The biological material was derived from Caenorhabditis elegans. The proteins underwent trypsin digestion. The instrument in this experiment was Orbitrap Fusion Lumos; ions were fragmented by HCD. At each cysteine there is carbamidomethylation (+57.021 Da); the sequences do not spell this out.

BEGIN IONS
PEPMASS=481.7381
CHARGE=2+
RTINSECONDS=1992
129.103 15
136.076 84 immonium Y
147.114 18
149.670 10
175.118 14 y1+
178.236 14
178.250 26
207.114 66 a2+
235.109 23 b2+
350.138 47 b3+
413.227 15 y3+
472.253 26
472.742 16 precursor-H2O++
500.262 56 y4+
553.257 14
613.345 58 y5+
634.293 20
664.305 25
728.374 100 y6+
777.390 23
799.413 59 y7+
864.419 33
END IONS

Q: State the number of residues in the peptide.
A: 8 residues in total.

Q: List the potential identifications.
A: YADLSHTR
Match confidence: 99%
Next best: n/a

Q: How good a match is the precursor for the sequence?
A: Calculated m/z 481.7381 implies an error of -0.1 ppm.

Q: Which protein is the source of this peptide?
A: Probable arginine--tRNA ligase, cytoplasmic (rars-1, Q19825), residues 559 to 566.